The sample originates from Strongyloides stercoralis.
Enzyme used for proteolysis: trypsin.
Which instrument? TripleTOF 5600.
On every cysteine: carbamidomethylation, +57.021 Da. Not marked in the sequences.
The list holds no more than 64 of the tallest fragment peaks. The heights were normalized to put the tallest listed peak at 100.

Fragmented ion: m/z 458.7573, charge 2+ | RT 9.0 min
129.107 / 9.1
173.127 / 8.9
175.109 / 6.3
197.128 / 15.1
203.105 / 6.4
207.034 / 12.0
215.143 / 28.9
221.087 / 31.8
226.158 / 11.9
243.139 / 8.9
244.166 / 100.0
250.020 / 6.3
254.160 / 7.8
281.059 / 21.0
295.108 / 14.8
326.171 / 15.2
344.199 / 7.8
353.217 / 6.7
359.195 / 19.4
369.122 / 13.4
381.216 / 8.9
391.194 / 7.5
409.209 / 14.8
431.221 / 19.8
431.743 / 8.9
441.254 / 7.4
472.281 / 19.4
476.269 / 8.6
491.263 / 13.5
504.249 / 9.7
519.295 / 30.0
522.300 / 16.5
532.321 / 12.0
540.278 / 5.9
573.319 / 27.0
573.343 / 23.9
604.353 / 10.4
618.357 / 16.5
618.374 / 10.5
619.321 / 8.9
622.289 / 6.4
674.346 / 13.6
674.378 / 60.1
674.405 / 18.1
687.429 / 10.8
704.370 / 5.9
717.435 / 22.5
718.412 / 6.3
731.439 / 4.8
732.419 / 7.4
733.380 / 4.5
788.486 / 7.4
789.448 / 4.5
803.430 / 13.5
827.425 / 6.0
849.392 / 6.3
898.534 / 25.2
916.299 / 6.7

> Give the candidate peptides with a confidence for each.
EITTIDPK
Posterior probability: 99%
Not ruled out: none in contention

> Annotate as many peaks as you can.
215.143: a(2), 226.158: y(2)-H2O, 243.139: b(2), 244.166: y(2), 326.171: b(3)-H2O, 359.195: y(3), 431.221: int(TTID), 472.281: y(4), 573.319: y(5), 674.378: y(6)

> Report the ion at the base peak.
The ion at m/z 244.166 is y(2), corresponding to the last 2 residues (PK), charge 1+.

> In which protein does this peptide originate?
Col_cuticle_N domain-containing protein (A0AAF5DR66), residues 6038 to 6045 (other genes whose proteins hold it: 4).

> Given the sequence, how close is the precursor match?
Against the calculated m/z of 458.7529, the error is +9.5 ppm.